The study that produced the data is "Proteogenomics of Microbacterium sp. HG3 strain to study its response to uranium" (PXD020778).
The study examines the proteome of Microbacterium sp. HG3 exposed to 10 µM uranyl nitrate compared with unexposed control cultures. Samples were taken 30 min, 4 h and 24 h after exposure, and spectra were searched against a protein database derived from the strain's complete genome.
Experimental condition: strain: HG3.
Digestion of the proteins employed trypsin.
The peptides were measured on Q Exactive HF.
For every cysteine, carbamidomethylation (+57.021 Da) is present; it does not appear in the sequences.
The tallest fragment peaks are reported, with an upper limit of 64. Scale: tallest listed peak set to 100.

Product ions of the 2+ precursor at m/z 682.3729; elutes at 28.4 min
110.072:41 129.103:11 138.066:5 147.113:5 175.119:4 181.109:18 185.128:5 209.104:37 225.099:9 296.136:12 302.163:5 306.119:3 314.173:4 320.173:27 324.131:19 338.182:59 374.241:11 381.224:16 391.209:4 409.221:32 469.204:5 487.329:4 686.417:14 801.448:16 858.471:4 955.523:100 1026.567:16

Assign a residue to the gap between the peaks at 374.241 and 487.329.
Observed 113.088, residue mass 113.084, matched to leucine or isoleucine (L/I).

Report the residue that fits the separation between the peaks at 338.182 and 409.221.
The spacing comes out at 71.039. That corresponds to alanine (A), residue mass 71.037.

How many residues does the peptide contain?
15 residues in total.

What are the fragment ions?
y1 (147.113); y4 (374.241); y5 (487.329); y8 (686.417); y9 (801.448); y10 (858.471); y11 (955.523); y12 (1026.567); b3 (338.182); b4 (409.221); y1-H2O (129.103); b3-H2O (320.173); b4-H2O (391.209); a4 (381.224); internal HA-CO (181.109); internal AI (185.128); internal HA (209.104); internal SH (225.099); internal SHA (296.136); internal PGN[Deamidated]GAA (469.204); immonium H (110.072)

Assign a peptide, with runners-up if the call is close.
LSHAPGN[Deamidated]GAAIGGLK (very high)

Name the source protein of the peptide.
Phosphoglucomutase, alpha-D-glucose phosphate-specific (DC432_05495, A0A2T7WSI5, Microbacterium testaceum), residues 484 to 498 (not unique: other genes encoding it, 5).

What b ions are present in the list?
b3 and b4.